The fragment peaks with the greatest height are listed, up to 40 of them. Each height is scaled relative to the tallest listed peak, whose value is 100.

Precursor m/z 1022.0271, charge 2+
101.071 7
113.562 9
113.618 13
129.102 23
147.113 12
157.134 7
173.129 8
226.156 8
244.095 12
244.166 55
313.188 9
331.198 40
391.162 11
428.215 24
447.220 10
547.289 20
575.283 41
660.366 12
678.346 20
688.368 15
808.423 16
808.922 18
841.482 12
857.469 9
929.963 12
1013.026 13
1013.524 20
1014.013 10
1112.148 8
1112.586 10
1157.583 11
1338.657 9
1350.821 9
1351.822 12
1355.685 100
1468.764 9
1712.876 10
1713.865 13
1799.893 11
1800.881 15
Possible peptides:
1) AIQDFIPTPERDETVSPK | near certain
Mods: none; Theoretical neutral mass: 2042.0320 Da; Precursor mass error: +3.7 ppm; Bond coverage: 9 of 17; Protein: Translation initiation factor 2 subunit gamma (eif2g, Q6LXY6); Neutral mass: 2042.040 Da; Order not fixed by the main ion series: A1-I2, P7-T8, P9-V15
Ions assigned: [(101.071, "Imm-Q"), (129.102, "y1-H2O"), (147.113, "y1"), (157.134, "a2"), (226.156, "y2-H2O"), (244.095, "int(QD)"), (244.166, "y2"), (313.188, "b3"), (331.198, "y3"), (391.162, "int(QDF)"), (428.215, "b4"), (547.289, "a5"), (575.283, "b5"), (678.346, "y12 2+"), (688.368, "b6"), (808.423, "y14 2+"), (808.922, "y14 2+ M+1"), (929.963, "y16 2+"), (1013.026, "precursor-H2O 2+"), (1013.524, "precursor-H2O 2+ M+1"), (1157.583, "y10"), (1338.657, "y12-NH3"), (1355.685, "y12"), (1468.764, "y13"), (1799.893, "b16")]

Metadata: The study covers Nitratidesulfovibrio vulgaris str. Hildenborough and Methanococcus maripaludis S2. The peptides come from proteins digested with trypsin. Setup: Orbitrap Exploris 480, HCD.